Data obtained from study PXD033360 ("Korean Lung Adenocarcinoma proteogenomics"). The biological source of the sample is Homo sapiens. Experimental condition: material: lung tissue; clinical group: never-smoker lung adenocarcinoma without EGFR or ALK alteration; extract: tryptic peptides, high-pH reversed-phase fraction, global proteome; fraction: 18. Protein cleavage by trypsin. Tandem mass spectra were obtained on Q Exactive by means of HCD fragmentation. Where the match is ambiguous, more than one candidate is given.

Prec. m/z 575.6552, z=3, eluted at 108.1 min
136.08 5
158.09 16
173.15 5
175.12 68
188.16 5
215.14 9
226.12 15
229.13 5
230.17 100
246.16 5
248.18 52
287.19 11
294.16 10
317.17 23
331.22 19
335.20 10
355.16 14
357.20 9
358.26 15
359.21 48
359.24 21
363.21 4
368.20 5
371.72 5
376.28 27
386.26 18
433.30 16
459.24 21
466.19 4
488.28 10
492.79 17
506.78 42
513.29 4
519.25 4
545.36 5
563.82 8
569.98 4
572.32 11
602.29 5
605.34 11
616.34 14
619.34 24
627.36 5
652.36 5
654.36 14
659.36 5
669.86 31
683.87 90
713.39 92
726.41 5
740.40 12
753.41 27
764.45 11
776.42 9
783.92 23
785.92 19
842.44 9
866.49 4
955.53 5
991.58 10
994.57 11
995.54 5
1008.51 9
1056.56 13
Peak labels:
y1	175.12
y2	246.16
y3	359.24
y4	488.28
y5	616.34
y6	713.39
y6^2+	357.20
y7	842.44
y8	955.53
y9	1056.56
b1	359.21
b3	513.29
b4^2+	335.20
b7^2+	506.78
b9^2+	619.34
b10^2+	683.87
b11^2+	740.40
y1-NH3	158.09
y2-NH3	229.13
b4-NH3	652.36
b5-NH3	753.41
b6-NH3	866.49
b7-NH3	995.54
a1	331.22
p-NH3^3+	569.98
int TL	215.14
int PQ	226.12
int EPQ	355.16
int PGRTLE	654.36
whole tag	230.17
Hits:
1) (tmt)-EPGRTLEPQELAR, 0.99
Mods: a TMT 6/10/11-plex tag on the N-terminus; Calculated monoisotopic mass: 1723.9420 Da; Precursor mass error: +1.0 ppm; Share of listed intensity explained: 63%; From protein: Ataxin-2-like protein (ATXN2L, Q8WWM7); Position in protein: 513-525; Order not fixed by the main ion series: P2-G3